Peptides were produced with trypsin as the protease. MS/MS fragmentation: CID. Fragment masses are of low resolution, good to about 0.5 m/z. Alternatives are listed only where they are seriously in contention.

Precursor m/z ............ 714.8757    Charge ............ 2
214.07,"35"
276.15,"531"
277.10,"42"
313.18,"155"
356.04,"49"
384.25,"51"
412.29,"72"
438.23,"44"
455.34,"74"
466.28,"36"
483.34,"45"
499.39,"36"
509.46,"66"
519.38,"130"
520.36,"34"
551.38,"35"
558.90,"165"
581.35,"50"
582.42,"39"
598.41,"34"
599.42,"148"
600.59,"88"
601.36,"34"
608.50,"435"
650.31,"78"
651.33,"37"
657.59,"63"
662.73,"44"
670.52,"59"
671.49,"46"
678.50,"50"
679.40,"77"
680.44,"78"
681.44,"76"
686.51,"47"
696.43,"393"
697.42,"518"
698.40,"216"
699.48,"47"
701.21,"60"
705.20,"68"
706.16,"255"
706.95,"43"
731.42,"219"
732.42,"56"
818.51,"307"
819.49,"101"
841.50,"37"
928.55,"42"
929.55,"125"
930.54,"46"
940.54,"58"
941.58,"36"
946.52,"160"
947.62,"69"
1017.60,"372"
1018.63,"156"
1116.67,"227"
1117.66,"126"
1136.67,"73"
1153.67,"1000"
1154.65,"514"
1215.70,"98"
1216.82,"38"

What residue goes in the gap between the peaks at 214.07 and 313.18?
Spacing 99.11 -> valine (V), residue mass 99.07.

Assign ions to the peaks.
276.15 = y2, 519.38 = y4, 731.42 = y6, 818.51 = y7, 946.52 = y8, 1017.60 = y9, 509.46 = y9^2, 1116.67 = y10, 558.90 = y10^2, 1215.70 = y11, 608.50 = y11^2, 214.07 = b2, 313.18 = b3, 412.29 = b4, 483.34 = b5, 1153.67 = b11, 928.55 = y8-18, 929.55 = y8-17, 599.42 = y11-18^2, 466.28 = b5-17, 680.44 = b7-18, 1136.67 = b11-17, 384.25 = a4, 455.34 = a5, 670.52 = a7, 706.16 = prec-18^2, 520.36 = y4 13C, 732.42 = y6 13C, 819.49 = y7 13C, 930.54 = y8-17 13C, 947.62 = y8 13C, 1018.63 = y9 13C, 1117.66 = y10 13C, 1154.65 = b11 13C, 1216.82 = y11 13C

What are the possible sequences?
NVVVAQSPDKDTR (prob. 0.99)